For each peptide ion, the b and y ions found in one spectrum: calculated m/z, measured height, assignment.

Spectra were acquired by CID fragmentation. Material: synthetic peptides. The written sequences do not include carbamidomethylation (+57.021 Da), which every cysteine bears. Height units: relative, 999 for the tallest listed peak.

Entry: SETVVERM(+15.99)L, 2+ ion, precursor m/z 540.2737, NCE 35
<peaks>
217.082   170 b2
279.137   93 y2
318.130   137 b3
332.178   56 y5(2+)
401.209   33 b7(2+)
417.198   215 b4
432.236   188 y7(2+)
435.238   269 y3
474.726   999 b8(2+)
516.266   263 b5
564.281   466 y4
645.309   83 b6
663.349   769 y5
762.418   205 y6
801.410   119 b7
863.466   353 y7
948.445   66 b8
</peaks>

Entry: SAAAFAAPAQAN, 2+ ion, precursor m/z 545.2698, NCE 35
<peaks>
159.076   2 b2
204.098   25 y2
230.114   22 b3
301.151   40 b4
332.156   18 y3
403.194   16 y4
448.219   228 b5
500.246   999 y5
519.256   358 b6
571.283   548 y6
590.293   740 b7
642.321   426 y7
687.346   9 b8
758.383   31 b9
789.389   112 y8
860.426   34 y9
886.442   102 b10
931.463   2 y10
957.479   121 b11
</peaks>

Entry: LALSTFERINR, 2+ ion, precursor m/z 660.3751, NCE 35
<peaks>
185.128   18 b2
289.162   148 y2
298.213   132 b3
344.198   35 y5(2+)
385.245   177 b4
402.246   486 y3
417.733   114 y6(2+)
459.756   99 b8(2+)
468.257   258 y7(2+)
486.292   49 b5
511.773   227 y8(2+)
516.298   145 b9(2+)
558.347   876 y4
568.315   455 y9(2+)
573.319   77 b10(2+)
603.833   284 y10(2+)
633.361   183 b6
687.390   86 y5
762.403   89 b7
834.458   113 y6
918.504   928 b8
935.506   85 y7
1022.538   92 y8
1031.588   165 b9
1135.622   20 y9
1145.631   999 b10
1206.659   8 y10
</peaks>

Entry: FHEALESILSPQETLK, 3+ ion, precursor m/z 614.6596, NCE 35
<peaks>
181.126   1 y3(2+)
243.111   25 b4(2+)
260.197   14 y2
285.135   31 b2
309.676   3 y5(2+)
358.203   196 y6(2+)
361.245   21 y3
364.174   7 b6(2+)
401.719   226 y7(2+)
407.690   38 b7(2+)
414.177   11 b3
458.261   129 y8(2+)
464.232   384 b8(2+)
485.214   30 b4
490.287   39 y4
514.803   69 y9(2+)
520.774   441 b9(2+)
558.319   37 y10(2+)
564.290   570 b10(2+)
598.298   84 b5
618.346   9 y5
622.840   2 y11(2+)
676.846   17 b12(2+)
679.382   5 y12(2+)
715.398   628 y6
727.341   66 b6
741.367   30 b13(2+)
779.422   17 y14(2+)
791.891   50 b14(2+)
802.430   999 y7
814.373   143 b7
847.952   9 y15(2+)
915.515   368 y8
927.457   287 b8
1028.599   12 y9
1040.541   100 b9
1115.631   5 y10
1127.573   27 b10
1352.684   1 b12
</peaks>

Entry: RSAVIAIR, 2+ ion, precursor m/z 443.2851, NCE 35
<peaks>
175.119   668 y1
207.627   2 b4(2+)
244.140   24 b2
264.169   3 b5(2+)
288.203   37 y2
299.687   40 b6(2+)
315.178   22 b3
321.719   1 y6(2+)
356.229   15 b7(2+)
359.240   75 y3
365.235   2 y7(2+)
414.246   130 b4
472.324   112 y4
527.330   356 b5
571.393   130 y5
598.367   761 b6
642.430   258 y6
711.451   999 b7
729.462   635 y7
</peaks>

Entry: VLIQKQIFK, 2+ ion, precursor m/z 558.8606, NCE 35
<peaks>
213.160   251 b2
294.181   163 y2
326.244   54 b3
332.213   5 y5(2+)
396.242   32 y6(2+)
407.265   117 y3
412.274   13 b7(2+)
452.784   999 y7(2+)
454.302   97 b4
485.808   19 b8(2+)
509.326   396 y8(2+)
535.324   207 y4
582.397   62 b5
663.419   260 y5
710.456   64 b6
791.477   453 y6
823.540   179 b7
904.561   468 y7
970.608   151 b8
1017.646   6 y8
</peaks>

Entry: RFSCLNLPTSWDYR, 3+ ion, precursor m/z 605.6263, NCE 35
<peaks>
175.119   6 y1
196.108   1 b3(2+)
227.108   12 y3(2+)
276.123   10 b4(2+)
304.177   12 b2
320.148   7 y4(2+)
332.665   54 b5(2+)
338.182   315 y2
363.664   16 y5(2+)
389.687   249 b6(2+)
391.209   25 b3
446.229   927 b7(2+)
453.209   68 y3
462.714   866 y7(2+)
494.755   56 b8(2+)
519.256   153 y8(2+)
545.279   73 b9(2+)
551.240   100 b4
588.795   116 b10(2+)
632.820   20 y10(2+)
639.289   150 y4
664.324   90 b5
681.835   50 b11(2+)
712.835   10 y11(2+)
726.321   97 y5
739.348   91 b12(2+)
756.351   5 y12(2+)
778.366   577 b6
820.880   32 b13(2+)
827.368   96 y6
891.451   785 b7
924.421   999 y7
988.503   2 b8
1037.505   31 y8
1089.551   12 b9
1151.548   12 y9
1176.583   2 b10
</peaks>

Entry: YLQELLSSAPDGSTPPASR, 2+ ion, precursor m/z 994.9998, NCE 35
<peaks>
277.155   1 b2
333.188   2 y3
405.213   16 b3
430.241   24 y4
444.215   2 y9(2+)
527.294   546 y5
528.259   93 y11(2+)
534.256   18 b4
615.291   8 y13(2+)
628.341   125 y6
647.340   69 b5
715.373   45 y7
728.376   12 y15(2+)
760.424   147 b6
772.395   137 y8
792.897   3 y16(2+)
847.456   117 b7
856.926   61 y17(2+)
887.422   31 y9
913.468   4 y18(2+)
934.488   94 b8
984.474   999 y10
1005.525   78 b9
1055.512   419 y11
1102.578   5 b10
1142.544   260 y12
1217.605   16 b11
1229.576   419 y13
1274.626   17 b12
1342.660   156 y14
1361.658   60 b13
1455.744   27 y15
1462.706   197 b14
1559.759   7 b15
1584.786   20 y16
1656.812   2 b16
1712.845   2 y17
1727.849   21 b17
1814.881   10 b18
1825.929   1 y18
</peaks>

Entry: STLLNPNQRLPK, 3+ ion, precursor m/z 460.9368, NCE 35
<peaks>
147.113   13 y1
179.128   1 y3(2+)
189.087   312 b2
244.166   23 y2
257.179   15 y4(2+)
302.171   58 b3
321.208   4 y5(2+)
357.250   10 y3
378.230   14 y6(2+)
415.255   80 b4
426.756   253 y7(2+)
483.778   340 y8(2+)
513.351   11 y4
529.298   30 b5
540.320   999 y9(2+)
569.322   14 b10(2+)
617.849   36 b11(2+)
626.351   19 b6
641.409   23 y5
647.385   85 y11(2+)
740.394   9 b7
755.452   3 y6
852.505   7 y7
868.452   1 b8
966.548   1 y8
</peaks>

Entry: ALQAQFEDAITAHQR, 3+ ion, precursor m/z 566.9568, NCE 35
<peaks>
175.119   1 y1
185.128   58 b2
220.622   3 y3(2+)
256.140   2 y4(2+)
303.178   4 y2
306.664   9 y5(2+)
313.187   66 b3
363.206   2 y6(2+)
384.224   37 b4
440.236   10 y3
456.238   22 y8(2+)
511.274   8 y4
512.283   20 b5
520.760   48 y9(2+)
594.294   179 y10(2+)
612.321   16 y5
658.323   162 y11(2+)
659.351   20 b6
693.842   538 y12(2+)
725.405   2 y6
757.871   999 y13(2+)
788.394   2 b7
796.442   5 y7
814.413   3 y14(2+)
903.421   4 b8
911.469   2 y8
974.458   2 b9
1040.512   1 y9
1087.542   3 b10
1187.580   1 y10
</peaks>

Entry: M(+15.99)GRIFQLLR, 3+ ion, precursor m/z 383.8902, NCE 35
<peaks>
144.605   3 y2(2+)
175.119   59 y1
181.086   7 b3(2+)
201.147   39 y3(2+)
205.064   13 b2
237.628   19 b4(2+)
265.176   149 y4(2+)
288.203   481 y2
311.163   233 b5(2+)
338.711   93 y5(2+)
361.165   123 b3
375.192   570 b6(2+)
401.287   999 y3
431.734   127 b7(2+)
473.303   45 y7(2+)
474.249   109 b4
488.276   12 b8(2+)
501.814   513 y8(2+)
529.346   537 y4
621.318   104 b5
676.414   23 y5
749.376   55 b6
789.498   1 y6
862.460   4 b7
</peaks>

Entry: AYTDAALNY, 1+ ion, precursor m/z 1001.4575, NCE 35
<peaks>
296.124   8 y2
336.155   7 b3
409.208   19 y3
451.182   42 b4
480.245   54 y4
522.219   74 b5
551.282   54 y5
593.257   444 b6
666.309   36 y6
706.341   999 b7
767.357   112 y7
820.384   736 b8
930.420   3 y8
</peaks>

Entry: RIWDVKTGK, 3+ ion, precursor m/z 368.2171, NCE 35
<peaks>
147.113   11 y1
204.134   6 y2
217.142   18 y4(2+)
266.676   999 y5(2+)
270.192   12 b2
286.153   3 b4(2+)
305.182   133 y3
324.190   9 y6(2+)
399.735   1 b6(2+)
417.229   4 y7(2+)
433.277   57 y4
450.259   6 b7(2+)
456.272   7 b3
478.769   14 b8(2+)
532.345   7 y5
571.299   518 b4
647.372   4 y6
670.367   22 b5
798.462   3 b6
833.452   1 y7
</peaks>

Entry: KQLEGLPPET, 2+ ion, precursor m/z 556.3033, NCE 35
<peaks>
249.108   4 y2
257.161   5 b2
335.200   4 b6(2+)
346.161   43 y3
370.245   24 b3
383.727   12 b7(2+)
432.253   25 b8(2+)
443.214   931 y4
496.774   224 b9(2+)
499.287   48 b4
556.298   1 y5
556.309   1 b5
613.319   30 y6
669.393   999 b6
742.362   39 y7
766.446   59 b7
855.446   14 y8
863.499   19 b8
983.504   13 y9
992.541   36 b9
</peaks>